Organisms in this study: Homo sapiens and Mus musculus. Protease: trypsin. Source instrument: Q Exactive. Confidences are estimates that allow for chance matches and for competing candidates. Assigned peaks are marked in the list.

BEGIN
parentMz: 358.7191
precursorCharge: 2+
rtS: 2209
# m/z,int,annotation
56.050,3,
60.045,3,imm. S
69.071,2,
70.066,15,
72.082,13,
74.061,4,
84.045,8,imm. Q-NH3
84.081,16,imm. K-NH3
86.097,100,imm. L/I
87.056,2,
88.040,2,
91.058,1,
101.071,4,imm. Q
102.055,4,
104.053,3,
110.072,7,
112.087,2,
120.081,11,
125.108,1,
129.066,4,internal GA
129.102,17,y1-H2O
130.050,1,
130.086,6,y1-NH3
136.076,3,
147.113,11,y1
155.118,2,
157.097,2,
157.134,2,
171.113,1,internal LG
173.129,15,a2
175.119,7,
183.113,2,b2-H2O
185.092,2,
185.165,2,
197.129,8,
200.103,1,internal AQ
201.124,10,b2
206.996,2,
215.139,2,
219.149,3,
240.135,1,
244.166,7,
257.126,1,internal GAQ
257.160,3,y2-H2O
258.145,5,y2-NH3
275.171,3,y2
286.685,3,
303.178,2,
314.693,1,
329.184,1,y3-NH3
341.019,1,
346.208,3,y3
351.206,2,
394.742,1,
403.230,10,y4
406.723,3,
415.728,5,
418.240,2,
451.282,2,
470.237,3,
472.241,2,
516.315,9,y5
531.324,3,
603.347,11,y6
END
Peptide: LSLGAQK, probability 99%
Modifications: none; Molecular formula: C31H57N9O10; Calculated monoisotopic mass: 715.4228 Da; Matched intensity: 63%; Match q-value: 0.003; Taxon: Homo sapiens; Observed mass: 715.424 Da